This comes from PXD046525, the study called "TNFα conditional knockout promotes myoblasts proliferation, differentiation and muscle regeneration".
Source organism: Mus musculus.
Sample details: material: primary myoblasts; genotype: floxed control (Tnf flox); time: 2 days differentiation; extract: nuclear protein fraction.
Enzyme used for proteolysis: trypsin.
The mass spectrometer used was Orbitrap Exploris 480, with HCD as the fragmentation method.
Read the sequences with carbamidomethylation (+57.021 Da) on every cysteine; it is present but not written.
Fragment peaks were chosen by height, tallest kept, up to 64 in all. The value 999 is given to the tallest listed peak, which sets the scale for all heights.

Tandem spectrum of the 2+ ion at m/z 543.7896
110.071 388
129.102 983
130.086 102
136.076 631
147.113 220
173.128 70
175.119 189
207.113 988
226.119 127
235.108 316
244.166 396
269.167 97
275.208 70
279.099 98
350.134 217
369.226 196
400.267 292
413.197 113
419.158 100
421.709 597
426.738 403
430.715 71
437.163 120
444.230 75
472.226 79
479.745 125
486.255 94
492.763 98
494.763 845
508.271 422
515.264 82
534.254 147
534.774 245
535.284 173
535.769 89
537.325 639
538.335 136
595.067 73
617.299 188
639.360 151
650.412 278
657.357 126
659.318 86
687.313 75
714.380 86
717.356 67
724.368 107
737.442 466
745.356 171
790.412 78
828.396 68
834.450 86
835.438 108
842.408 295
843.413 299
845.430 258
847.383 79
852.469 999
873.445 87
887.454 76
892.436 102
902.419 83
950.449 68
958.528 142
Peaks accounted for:
ion	m/z
y7	852.469
a2	207.113
y1-18	129.102
y4	537.325
imm(Y)	136.076
y6	737.442
y8(2+)	508.271
y7(2+)	426.738
y2	244.166
imm(H)	110.071
b2	235.108
b7	843.413
y3	400.267
y5	650.412
y1	147.113
b3	350.134
y6(2+)	369.226
b4	437.163
y7-17	835.438
y1-17	130.086
b4-18	419.158
int. YD	279.099
y4(2+)	269.167
y7-18	834.450
a6	659.318
b6	687.313
Possible sequences:
  AYDSLHRPK, 0.99
Molecular formula: C48H75N15O14
Monoisotopic mass: 1085.5618 Da
Error: +2.6 ppm
Cleavages seen: 8 of 8
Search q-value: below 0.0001
From protein: Protein enabled homolog (Enah, E9QKR1)
Protein positions: 499-507
Organism: Mus musculus
Neutral mass: 1085.565 Da